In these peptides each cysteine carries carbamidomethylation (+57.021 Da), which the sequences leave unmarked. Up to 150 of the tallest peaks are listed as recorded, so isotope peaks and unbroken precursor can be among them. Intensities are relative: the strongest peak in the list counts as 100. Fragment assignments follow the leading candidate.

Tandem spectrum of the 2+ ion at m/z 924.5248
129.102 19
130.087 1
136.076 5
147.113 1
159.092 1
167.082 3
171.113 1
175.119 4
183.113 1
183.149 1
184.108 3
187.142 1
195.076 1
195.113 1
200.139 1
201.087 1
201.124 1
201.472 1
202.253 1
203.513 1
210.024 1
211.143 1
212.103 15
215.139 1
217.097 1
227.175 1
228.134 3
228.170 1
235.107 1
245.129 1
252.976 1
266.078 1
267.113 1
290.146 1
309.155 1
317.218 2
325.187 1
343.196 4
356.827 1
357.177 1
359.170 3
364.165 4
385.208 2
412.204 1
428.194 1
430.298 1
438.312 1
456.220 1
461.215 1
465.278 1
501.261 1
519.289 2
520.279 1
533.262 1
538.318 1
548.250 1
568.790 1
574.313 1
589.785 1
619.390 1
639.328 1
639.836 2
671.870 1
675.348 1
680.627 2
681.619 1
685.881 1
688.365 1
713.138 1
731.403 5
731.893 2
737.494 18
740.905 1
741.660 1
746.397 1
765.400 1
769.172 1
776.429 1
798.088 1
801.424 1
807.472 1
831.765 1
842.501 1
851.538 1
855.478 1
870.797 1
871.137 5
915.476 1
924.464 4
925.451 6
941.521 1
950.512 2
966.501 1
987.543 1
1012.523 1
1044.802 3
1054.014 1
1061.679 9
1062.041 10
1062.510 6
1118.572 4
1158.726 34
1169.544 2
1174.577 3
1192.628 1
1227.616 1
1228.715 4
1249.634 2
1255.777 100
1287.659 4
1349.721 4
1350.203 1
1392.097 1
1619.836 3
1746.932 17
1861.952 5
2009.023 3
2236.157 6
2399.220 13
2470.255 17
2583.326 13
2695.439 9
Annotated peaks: 147.113: y1+ +K; 317.218: y3+ +GL; 430.298: y4+ +L; 737.494: y7+ +PPI; 851.538: y8+ +N; 1061.679: y10+ +PL; 1158.726: y11+ +P; 1255.777: y12+ +P; 807.472: y15++ +FPN; 235.107: b2+ +FS; 129.102: y1-H2O+; 130.087: y1-NH3+; 217.097: b2-H2O+; 364.165: b3-H2O+; 461.215: b4-H2O+; 1287.659: b12-H2O+; 171.113: int(LG); 183.149: int(PL-CO); 184.108: int(PN-CO); 195.113: int(PP); 200.139: int(LN-CO); 211.143: int(PL); 212.103: int(PN); 227.175: int(IL); 228.134: int(LN); 245.129: int(FP); 309.155: int(PNP); 325.187: int(PLN); 359.170: int(FPN); 519.289: int(PPPLN)
Proposed peptides:
- FSFPNPPPLNPPILGLK, confident
Elemental formula: C91H138N20O21
Precursor error: +0.3 ppm
Matched intensity: 50%
Cleavages seen: 9 of 16
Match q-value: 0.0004
Source protein: ATP-binding cassette sub-family F member 1 (NEMVEDRAFT_v1g172449, A7SNE4)
Location: 336-352
Protein's organism: Nematostella vectensis

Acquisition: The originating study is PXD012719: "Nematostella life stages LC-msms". Source species: Nematostella vectensis. The study compares proteomes, especially toxin abundances, across life stages of the sea anemone Nematostella vectensis. Unfertilized eggs (4 replicates) were re-run separately from other stages to avoid carry-over of abundant adult toxins, and one adult female sample was re-run for comparability with the earlier dataset. Protein cleavage by trypsin. Spectra from Q Exactive. These are deconvoluted peaks, so an ion of higher charge, the precursor included, can appear at its 1+ m/z.